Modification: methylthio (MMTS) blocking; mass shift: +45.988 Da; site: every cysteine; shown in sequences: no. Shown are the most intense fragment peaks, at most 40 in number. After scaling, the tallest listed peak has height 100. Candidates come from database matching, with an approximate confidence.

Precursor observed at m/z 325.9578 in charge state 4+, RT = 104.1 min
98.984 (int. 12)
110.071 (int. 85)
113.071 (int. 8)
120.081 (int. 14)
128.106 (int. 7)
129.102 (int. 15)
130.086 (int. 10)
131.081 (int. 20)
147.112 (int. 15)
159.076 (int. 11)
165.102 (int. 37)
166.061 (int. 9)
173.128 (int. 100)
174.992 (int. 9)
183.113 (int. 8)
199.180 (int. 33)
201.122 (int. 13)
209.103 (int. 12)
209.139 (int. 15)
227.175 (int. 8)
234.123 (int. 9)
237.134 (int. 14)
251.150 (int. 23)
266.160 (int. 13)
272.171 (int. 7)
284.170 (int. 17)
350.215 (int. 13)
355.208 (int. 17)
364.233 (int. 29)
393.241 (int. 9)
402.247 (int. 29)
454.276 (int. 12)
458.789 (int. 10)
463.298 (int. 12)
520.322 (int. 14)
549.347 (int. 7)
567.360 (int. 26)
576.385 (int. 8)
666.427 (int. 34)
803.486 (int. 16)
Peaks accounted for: 147.112 y1, 284.170 y2, 355.208 y3, 454.276 y4, 567.360 y5, 666.427 y6, 803.486 y7, 402.247 y7²⁺, 458.789 y8²⁺, 159.076 b2, 129.102 y1-H2O, 130.086 y1-NH3, 266.160 y2-H2O, 131.081 a2, 350.215 LHV internal, 364.233 LLH internal, 463.298 LLHV internal, 110.071 imm H
Rank 1: ASLLLHVLVAHK 0.99
Mods: none; Formula: C61H105N17O14; Calculated mass: 1299.8027 Da; Mass error: -0.5 ppm; Intensity explained: 51%; Backbone bonds with an ion: 9 of 11; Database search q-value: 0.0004; From protein: Fatty acid synthase subunit alpha (FAS2, P19097); Protein's organism: Saccharomyces cerevisiae; Neutral mass: 1299.802 Da; Order not fixed by the main ion series: A1-S2

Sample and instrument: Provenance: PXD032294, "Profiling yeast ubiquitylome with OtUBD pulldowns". Species sampled: Saccharomyces cerevisiae. Experimental condition: material: whole cell lysate, affinity pulldown eluate; medium: YPD; time: mid-exponential phase. Proteins were digested with trypsin. Instrument used: Q Exactive.